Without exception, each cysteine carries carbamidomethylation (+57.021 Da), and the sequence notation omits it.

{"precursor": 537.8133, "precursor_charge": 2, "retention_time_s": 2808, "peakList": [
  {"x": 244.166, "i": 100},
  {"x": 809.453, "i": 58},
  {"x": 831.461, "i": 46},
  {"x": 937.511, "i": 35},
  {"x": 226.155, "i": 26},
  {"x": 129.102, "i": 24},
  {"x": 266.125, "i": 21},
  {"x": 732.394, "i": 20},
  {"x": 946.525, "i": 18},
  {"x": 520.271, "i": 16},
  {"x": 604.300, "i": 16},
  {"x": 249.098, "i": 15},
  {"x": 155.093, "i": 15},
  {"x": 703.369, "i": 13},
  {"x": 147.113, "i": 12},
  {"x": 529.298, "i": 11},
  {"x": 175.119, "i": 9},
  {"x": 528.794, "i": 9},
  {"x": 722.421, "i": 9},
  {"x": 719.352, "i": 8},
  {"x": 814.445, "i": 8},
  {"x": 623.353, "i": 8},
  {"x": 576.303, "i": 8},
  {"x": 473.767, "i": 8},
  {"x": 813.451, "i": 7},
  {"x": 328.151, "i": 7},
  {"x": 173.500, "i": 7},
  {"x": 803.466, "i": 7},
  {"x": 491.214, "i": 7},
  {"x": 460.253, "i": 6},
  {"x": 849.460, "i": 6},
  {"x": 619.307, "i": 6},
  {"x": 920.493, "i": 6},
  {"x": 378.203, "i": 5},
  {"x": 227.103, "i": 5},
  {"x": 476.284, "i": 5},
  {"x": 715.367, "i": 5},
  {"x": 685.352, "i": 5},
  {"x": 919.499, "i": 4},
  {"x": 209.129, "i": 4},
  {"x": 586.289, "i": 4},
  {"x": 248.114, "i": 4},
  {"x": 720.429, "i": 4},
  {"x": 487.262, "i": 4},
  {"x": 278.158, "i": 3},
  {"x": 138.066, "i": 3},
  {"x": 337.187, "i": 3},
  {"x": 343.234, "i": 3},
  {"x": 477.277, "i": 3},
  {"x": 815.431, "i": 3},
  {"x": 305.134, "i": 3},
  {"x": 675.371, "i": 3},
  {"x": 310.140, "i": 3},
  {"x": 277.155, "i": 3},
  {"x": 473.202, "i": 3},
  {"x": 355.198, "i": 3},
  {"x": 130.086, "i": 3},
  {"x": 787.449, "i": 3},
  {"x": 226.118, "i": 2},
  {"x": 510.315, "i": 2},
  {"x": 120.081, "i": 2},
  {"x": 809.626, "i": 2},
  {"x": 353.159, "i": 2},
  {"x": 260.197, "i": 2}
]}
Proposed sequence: KPETYLVPK (confident)
Precursor error: -0.0 ppm
Matched intensity: 54%
Backbone bonds with an ion: 7 of 8
Neutral mass: 1073.612 Da
Peak assignments: 244.17 (y2) | 831.46 (b7) | 226.16 (b2) | 129.10 (y1-H2O) | 732.39 (b6) | 946.53 (y8) | 604.30 (internal-PETYL) | 703.37 (internal-PETYLV) | 147.11 (y1) | 529.30 (precursor-NH3²⁺) | 473.77 (y8²⁺) | 813.45 (b7-H2O) | 328.15 (internal-PET) | 803.47 (a7) | 491.21 (internal-PETY) | 619.31 (b5) | 378.20 (internal-TYL) | 227.10 (internal-PE) | 715.37 (b6-NH3) | 209.13 (b2-NH3) | 720.43 (y6) | 337.19 (b3-H2O) | 343.23 (y3) | 310.14 (internal-PET-H2O) | 277.16 (internal-YL) | 355.20 (b3) | 130.09 (y1-NH3)
Probably co-isolated: HQSVFTVTR/2 at m/z 537.79, with 175.12 (y1) | 266.13 (b2) | 353.16 (b3) | 476.28 (y4) | 623.35 (y5) | 722.42 (y6) | 809.45 (y7) | 937.51 (y8)

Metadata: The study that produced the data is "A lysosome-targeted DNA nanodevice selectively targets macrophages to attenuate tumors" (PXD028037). Organism(s): Mus musculus. Enzyme: trypsin. Setup: Orbitrap Fusion Lumos, HCD.